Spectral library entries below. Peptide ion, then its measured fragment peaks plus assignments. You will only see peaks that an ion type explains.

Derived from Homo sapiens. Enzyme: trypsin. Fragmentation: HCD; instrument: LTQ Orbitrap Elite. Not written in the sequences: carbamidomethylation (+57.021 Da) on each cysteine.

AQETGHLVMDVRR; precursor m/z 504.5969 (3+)
110.072 18 "Imm-H"
112.087 7 "Imm-R-NH3"
175.119 58 "y1"
183.077 43 "b2-NH3"
200.103 52 "b2"
215.648 90 "y3++"
251.150 7 "internal-HL"
296.137 9 "internal-TGH"
430.289 18 "y3"
444.760 15 "y7++"
513.289 15 "y8++"
541.799 27 "y9++"
592.323 65 "y10++"
647.838 44 "y11-H2O++"
656.844 100 "y11++"
712.361 34 "y12-NH3++"
758.406 18 "y6-NH3"
Assignment confidence: almost certain

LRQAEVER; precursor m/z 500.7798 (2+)
101.072 10 "Imm-Q"
102.055 33 "Imm-E"
112.087 15 "Imm-R-NH3"
158.093 15 "y1-NH3"
175.119 100 "y1"
253.167 25 "b2-NH3"
270.192 14 "b2"
293.158 80 "y5-H2O++"
403.234 14 "y3"
435.728 12 "y7-NH3++"
598.332 28 "b5"
603.308 12 "y5"
697.402 13 "b6"
713.371 17 "y6-H2O"
714.352 11 "y6-NH3"
731.368 33 "y6"
826.446 36 "b7"
Assignment confidence: highly likely